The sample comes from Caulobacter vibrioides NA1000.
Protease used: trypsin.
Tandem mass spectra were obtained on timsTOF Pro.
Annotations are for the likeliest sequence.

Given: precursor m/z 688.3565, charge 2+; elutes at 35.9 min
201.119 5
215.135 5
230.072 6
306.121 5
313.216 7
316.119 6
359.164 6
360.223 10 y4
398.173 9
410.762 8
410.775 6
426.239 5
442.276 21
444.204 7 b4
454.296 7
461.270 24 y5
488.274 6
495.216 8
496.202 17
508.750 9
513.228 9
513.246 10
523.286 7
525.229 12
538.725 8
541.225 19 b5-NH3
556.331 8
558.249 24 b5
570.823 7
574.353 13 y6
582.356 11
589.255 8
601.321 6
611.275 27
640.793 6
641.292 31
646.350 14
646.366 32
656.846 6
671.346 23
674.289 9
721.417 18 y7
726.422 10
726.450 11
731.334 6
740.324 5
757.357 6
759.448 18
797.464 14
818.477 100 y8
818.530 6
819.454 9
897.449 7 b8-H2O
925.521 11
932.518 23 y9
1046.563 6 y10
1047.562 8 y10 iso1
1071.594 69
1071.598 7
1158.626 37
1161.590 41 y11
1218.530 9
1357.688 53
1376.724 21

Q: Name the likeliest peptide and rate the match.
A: TLDNNPFLTAAAK (strong)